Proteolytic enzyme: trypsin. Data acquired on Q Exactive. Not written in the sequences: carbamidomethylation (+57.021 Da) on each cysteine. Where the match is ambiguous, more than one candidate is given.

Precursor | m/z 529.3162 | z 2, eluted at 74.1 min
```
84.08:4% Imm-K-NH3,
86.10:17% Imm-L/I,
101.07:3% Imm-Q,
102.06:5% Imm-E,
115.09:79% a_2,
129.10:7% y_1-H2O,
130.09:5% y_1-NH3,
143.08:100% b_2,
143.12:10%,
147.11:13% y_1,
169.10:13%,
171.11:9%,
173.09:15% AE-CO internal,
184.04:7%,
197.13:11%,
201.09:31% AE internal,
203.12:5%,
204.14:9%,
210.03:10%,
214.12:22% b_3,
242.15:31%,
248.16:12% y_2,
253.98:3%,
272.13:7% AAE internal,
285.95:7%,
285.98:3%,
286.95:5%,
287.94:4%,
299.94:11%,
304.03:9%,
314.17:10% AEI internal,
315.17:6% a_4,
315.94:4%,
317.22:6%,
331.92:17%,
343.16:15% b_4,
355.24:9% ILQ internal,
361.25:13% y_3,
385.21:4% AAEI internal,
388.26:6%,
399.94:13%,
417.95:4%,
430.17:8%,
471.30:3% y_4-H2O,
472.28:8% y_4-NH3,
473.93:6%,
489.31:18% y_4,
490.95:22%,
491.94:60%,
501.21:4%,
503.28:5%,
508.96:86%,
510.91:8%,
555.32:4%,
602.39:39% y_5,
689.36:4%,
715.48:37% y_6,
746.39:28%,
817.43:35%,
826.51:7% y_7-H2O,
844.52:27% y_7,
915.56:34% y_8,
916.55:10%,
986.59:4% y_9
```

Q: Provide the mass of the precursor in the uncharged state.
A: 1056.618 Da, obtained as 2 × (m/z − 1.00728).

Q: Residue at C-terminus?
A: Lysine, written K.

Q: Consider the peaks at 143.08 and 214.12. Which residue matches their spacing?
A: A residue mass of 71.04, that of alanine (A), matches the observed gap of 71.04.

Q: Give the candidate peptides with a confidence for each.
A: AAAEILQLTK
Match confidence: high
Probable second peptide in the scan: AAVAGWDAIGK (2+, m/z 529.79): 204.14: y_2, 242.15: b_3, 317.22: y_3, 388.26: y_4, 503.28: y_5, 746.39: y_7, 817.43: y_8